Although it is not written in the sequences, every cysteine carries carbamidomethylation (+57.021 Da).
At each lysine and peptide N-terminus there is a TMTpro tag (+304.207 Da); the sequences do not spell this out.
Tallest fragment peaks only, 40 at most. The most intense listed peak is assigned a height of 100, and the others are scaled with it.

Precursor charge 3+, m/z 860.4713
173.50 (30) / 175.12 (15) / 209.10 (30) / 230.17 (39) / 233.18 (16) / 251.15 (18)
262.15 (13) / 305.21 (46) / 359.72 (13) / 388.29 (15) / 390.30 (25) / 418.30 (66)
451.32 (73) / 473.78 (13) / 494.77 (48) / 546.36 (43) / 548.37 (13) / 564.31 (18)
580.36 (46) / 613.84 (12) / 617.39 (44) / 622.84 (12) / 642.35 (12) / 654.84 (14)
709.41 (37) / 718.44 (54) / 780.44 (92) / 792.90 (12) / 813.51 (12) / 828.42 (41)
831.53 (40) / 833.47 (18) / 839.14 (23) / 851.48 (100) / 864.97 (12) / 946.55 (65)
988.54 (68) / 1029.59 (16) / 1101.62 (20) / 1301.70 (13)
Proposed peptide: LQATLDM(+15.99)QSGIIHAAEEK (confidence 0.99)
Intensity explained: 78%
Fragment annotation:
| m/z | ion |
|---|---|
| 451.32 | y1 +K |
| 580.36 | y2 +E |
| 709.41 | y3 +E |
| 780.44 | y4 +A |
| 851.48 | y5 +A |
| 988.54 | y6 +H |
| 494.77 | y6(2+) |
| 1101.62 | y7 +I |
| 418.30 | b1 +L |
| 546.36 | b2 +Q |
| 617.39 | b3 +A |
| 718.44 | b4 +T |
| 831.53 | b5 +L |
| 946.55 | b6 +D |
| 864.97 | b13(2+) |
| 833.47 | y5-H2O |
| 813.51 | b5-H2O |
| 1029.59 | b7-CH4SO |
| 1301.70 | b10-CH4SO |
| 390.30 | a1 |
| 839.14 | precursor-CH4SO(3+) |
| 209.10 | int(HA) |
| 251.15 | int(IH) |
| 305.21 | whole tag |

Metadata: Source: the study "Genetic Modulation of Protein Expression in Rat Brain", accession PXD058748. Taxon: Rattus norvegicus. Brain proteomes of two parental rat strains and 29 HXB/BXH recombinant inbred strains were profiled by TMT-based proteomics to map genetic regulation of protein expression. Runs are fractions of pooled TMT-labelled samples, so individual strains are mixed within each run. Conditions of this sample: material: whole brain. Digestion of the proteins employed trypsin. Setup: Orbitrap Fusion, HCD.